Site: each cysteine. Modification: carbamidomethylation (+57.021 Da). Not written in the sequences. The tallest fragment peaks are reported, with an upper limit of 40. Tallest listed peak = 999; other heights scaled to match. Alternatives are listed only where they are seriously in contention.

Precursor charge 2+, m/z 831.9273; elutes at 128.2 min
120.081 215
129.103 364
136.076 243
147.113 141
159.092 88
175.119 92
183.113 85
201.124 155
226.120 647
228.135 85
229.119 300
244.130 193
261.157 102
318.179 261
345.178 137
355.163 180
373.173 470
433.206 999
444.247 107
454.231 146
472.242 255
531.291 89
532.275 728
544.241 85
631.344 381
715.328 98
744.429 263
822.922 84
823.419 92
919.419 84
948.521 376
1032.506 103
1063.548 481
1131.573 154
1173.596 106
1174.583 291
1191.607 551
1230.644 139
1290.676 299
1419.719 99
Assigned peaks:
y4: 433.21
y5: 532.28
b3-H2O: 226.12
y11: 1191.61
y10: 1063.55
b4: 373.17
y6: 631.34
y9: 948.52
y1-H2O: 129.10
VE internal: 229.12
y12: 1290.68
y11-NH3: 1174.58
y7: 744.43
y3: 318.18
b5: 472.24
Imm-F: 120.08
b3: 244.13
b4-H2O: 355.16
VE-CO internal: 201.12
b11: 1131.57
b5-H2O: 454.23
y1: 147.11
b12: 1230.64
a4: 345.18
a5: 444.25
y11-H2O: 1173.60
b10: 1032.51
y2: 261.16
y13: 1419.72
b7: 715.33
p-NH3++: 823.42
VQ internal: 228.14
b9: 919.42
p-H2O++: 822.92
Potential peptides:
  GSVEVQDGFLVVN(deam)GNK	confident, 99%
Molecular formula: C72H115N19O26 | Theoretical neutral mass: 1661.8261 Da | Bonds covered: 12 of 15 | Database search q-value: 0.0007

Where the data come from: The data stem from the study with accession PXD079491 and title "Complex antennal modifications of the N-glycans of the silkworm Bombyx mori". The material is from Bombyx mori. The study characterises the N-glycome and N-glycoproteome of the silkworm Bombyx mori larvae and pupae, including virus-susceptible and virus-resistant strains, and finds glucuronylated and phosphorylcholine-modified glycans. The deposited run is a HILIC-enriched tryptic glycopeptide sample used to identify which proteins carry these glycans. Sample conditions: extract: HILIC glycopeptide enrichment, trypsin in-solution digest. The proteins had been digested by trypsin. Instrument = Q Exactive HF; fragmentation = HCD.